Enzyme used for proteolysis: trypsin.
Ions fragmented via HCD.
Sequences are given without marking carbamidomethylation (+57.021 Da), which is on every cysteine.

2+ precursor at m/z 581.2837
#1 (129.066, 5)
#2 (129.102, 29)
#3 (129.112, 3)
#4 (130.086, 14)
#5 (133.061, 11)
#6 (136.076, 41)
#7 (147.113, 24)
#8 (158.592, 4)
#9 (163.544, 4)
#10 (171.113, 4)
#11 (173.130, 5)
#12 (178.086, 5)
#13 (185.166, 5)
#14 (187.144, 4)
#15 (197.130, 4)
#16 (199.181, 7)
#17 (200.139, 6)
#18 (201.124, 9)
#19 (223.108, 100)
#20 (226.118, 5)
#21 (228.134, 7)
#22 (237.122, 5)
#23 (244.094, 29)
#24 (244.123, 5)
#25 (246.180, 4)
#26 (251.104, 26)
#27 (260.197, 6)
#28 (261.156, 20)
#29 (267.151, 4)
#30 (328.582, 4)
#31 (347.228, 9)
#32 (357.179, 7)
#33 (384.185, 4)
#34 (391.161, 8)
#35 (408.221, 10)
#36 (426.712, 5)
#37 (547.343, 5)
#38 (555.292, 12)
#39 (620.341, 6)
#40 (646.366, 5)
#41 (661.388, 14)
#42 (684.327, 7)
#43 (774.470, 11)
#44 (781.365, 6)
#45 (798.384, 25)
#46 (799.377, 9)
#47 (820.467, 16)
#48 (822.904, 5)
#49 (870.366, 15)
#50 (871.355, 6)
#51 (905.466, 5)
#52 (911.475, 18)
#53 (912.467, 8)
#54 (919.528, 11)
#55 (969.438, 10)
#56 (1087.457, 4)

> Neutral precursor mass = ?
Taking the proton mass 1.00728 off the m/z and then multiplying by 2 gives 1160.553 Da.

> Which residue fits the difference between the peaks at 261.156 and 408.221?
The interval measures 147.065 and matches phenylalanine (F), residue mass 147.068.

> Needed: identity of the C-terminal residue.
It is lysine (K).

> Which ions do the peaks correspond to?
* 147.113 = y1+
* 261.156 = y2+
* 408.221 = y3+
* 555.292 = y4+
* 684.327 = y5+
* 798.384 = y6+
* 911.475 = y7+
* 251.104 = b2+
* 129.102 = y1-H2O+
* 130.086 = y1-NH3+
* 781.365 = y6-NH3+
* 223.108 = a2+
* 200.139 = IN-CO internal
* 228.134 = IN internal
* 244.094 = NE internal
* 357.179 = INE internal
* 391.161 = NEF internal
* 136.076 = imm Y

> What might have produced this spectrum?
SYINEFFNK (prob. 0.99)

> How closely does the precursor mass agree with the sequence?
Referenced to the computed m/z of 581.2824, the error is +2.3 ppm.

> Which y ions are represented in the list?
y1, y2, y3, y4, y5, y6 and y7.

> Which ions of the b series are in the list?
b2.

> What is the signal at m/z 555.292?
You are looking at y4+ at m/z 555.292, which corresponds to the last 4 residues (FFNK), charge 1+.